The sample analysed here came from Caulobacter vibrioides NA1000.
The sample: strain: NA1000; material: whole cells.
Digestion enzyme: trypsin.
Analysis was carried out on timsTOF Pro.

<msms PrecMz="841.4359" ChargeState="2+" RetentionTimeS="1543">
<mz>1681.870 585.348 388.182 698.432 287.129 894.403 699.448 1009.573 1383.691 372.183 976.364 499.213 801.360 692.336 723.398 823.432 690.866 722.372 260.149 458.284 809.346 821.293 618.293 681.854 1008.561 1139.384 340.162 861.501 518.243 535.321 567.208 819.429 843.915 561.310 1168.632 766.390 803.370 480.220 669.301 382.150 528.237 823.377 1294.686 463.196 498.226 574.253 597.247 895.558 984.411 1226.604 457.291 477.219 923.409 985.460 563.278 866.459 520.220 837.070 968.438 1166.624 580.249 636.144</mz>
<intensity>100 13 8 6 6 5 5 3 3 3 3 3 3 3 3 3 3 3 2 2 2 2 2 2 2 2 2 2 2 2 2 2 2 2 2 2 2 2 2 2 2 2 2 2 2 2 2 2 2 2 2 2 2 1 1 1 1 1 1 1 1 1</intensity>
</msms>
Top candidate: GTQTQGTFYLQRPGK (firm, 99%)
Error: -0.7 ppm | Share of listed intensity explained: 56% | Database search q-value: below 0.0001 | Source protein: Outer-membrane lipoproteins carrier protein (CCNA_03820, A0A0H3CEG1) | Residues: 70-84 | Protein's organism: Caulobacter vibrioides | Neutral mass: 1680.857 Da | Stretches of unproven order: G1-T4, G6-T7, R12-K15
Interpreted peaks: 1681.870 [precursor]; 585.348 [y5]; 388.182 [b4]; 698.432 [y6]; 499.213 [b5-NH3]; 1008.561 [y8]; 861.501 [y7]; 803.370 [b8-H2O]; 1294.686 [y11]; 498.226 [b5-H2O]; 457.291 [y4]; 1166.624 [y10]